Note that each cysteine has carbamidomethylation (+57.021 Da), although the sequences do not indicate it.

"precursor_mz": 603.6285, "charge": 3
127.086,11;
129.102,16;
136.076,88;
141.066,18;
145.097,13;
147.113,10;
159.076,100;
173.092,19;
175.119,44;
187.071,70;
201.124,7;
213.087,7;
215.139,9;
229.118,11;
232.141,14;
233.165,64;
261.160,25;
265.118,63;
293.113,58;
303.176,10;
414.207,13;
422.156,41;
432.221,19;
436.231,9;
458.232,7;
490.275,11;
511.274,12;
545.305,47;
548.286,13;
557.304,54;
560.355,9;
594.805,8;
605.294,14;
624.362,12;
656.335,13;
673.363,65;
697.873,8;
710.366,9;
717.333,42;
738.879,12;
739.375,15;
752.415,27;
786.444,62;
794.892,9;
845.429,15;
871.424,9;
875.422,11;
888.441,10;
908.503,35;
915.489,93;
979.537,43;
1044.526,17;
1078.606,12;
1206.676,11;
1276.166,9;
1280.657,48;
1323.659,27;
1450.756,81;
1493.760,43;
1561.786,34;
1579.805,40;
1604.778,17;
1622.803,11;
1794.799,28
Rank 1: not identified

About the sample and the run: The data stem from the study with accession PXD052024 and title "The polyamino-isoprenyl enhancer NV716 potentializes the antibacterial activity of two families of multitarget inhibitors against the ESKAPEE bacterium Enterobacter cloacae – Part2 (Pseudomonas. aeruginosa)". The biological source of the sample is Pseudomonas aeruginosa BWHPSA046. Sample details: strain: PAO1; material: total cell lysate; extract: streptavidin enrichment of desthiobiotin-clicked proteins. The peptides come from proteins digested with trypsin. The mass spectrometer was Q Exactive Plus. These are deconvoluted peaks, so an ion of higher charge, the precursor included, can appear at its 1+ m/z.